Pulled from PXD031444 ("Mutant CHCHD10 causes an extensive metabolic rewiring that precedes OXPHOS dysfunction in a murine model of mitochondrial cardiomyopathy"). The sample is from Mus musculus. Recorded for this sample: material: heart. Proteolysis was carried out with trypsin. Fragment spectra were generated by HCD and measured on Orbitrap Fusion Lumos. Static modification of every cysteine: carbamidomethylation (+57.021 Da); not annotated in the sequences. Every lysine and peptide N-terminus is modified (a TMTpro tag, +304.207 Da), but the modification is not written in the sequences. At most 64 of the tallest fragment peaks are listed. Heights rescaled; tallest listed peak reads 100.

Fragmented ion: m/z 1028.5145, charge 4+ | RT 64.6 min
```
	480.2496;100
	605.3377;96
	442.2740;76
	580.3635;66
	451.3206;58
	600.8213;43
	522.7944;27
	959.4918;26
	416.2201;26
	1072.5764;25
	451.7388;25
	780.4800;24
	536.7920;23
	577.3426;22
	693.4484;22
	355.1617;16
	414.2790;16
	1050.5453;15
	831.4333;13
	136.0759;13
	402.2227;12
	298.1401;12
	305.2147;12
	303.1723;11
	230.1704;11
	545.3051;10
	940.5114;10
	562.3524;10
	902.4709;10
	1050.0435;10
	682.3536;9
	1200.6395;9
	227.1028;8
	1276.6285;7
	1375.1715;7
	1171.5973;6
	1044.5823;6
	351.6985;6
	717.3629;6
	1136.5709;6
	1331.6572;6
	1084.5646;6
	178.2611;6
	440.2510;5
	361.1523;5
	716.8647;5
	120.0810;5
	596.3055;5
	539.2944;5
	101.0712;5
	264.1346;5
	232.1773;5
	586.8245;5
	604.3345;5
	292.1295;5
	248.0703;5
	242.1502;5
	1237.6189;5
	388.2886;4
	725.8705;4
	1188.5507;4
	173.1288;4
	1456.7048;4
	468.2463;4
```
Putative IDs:
#1 HYPEAGIQYSSTTTGDGRPLDIEFSGSCSLEK	high
Elemental formula: C166[13C]14H278N42[15N]4O61S | Monoisotopic mass: 4110.0137 Da | Error: +3.7 ppm | Matched intensity: 86% | Backbone bonds with an ion: 18 of 31 | Source protein: NADH dehydrogenase [ubiquinone] 1 alpha subcomplex subunit 10, mitochondrial (Ndufa10, Q99LC3) | Taxon: Mus musculus | Residues the ladder does not order: S11-D16, G17-F24, G26-S27
Annotated peaks:
- Q immonium, 101.07
- F immonium, 120.08
- Y immonium, 136.08
- int. PE, 227.10
- int. IQ, 242.15
- int. SC, 248.07
- int. QY-CO, 264.13
- int. QY, 292.13
- int. PEA, 298.14
- b2++, 303.17
- whole tag, 305.21
- b3++, 351.70
- int. PEAG, 355.16
- int. CSL, 361.15
- a1, 414.28
- b4++, 416.22
- b1, 442.27
- y1, 451.32
- b5++, 451.74
- int. PEAGI, 468.25
- b6++, 480.25
- b7++, 536.79
- y2-H2O, 562.35
- a2, 577.34
- y2, 580.36
- int. PEAGIQ, 596.31
- b8++, 600.82
- b2, 605.34
- b9++, 682.35
- y3, 693.45
- b10-H2O++, 716.86
- b10-NH3++, 717.36
- b10++, 725.87
- y4, 780.48
- b4, 831.43
- b5, 902.47
- y5, 940.51
- b6, 959.49
- a7, 1044.58
- y16++, 1050.04
- y16++ isotope, 1050.55
- b7, 1072.58
- y7, 1084.56
- y8, 1171.60
- b8, 1200.64